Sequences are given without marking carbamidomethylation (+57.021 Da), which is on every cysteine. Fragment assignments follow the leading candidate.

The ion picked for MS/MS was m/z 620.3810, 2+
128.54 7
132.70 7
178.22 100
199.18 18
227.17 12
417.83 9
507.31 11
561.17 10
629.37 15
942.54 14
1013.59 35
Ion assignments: 199.18 -> a2, 227.17 -> b2, 507.31 -> y8++, 629.37 -> y5, 942.54 -> y7, 1013.59 -> y8
ID: LLAAK[+114.0429]NINLR (0.90)
Chemical formula: C54H98N18O15
Calculated mass: 1238.7459 Da
Mass error: +1.2 ppm
Intensity explained: 44%
Bond coverage: 3 of 9
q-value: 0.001
Taxon: Homo sapiens
Neutral mass: 1238.747 Da

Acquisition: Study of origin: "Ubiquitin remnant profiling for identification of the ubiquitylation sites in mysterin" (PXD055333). Source organism: Homo sapiens. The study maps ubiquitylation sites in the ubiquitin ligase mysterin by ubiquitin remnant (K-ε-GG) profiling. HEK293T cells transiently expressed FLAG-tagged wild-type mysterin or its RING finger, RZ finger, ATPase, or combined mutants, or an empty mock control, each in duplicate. Digestion protease: trypsin. Measured on Orbitrap Fusion Lumos (HCD).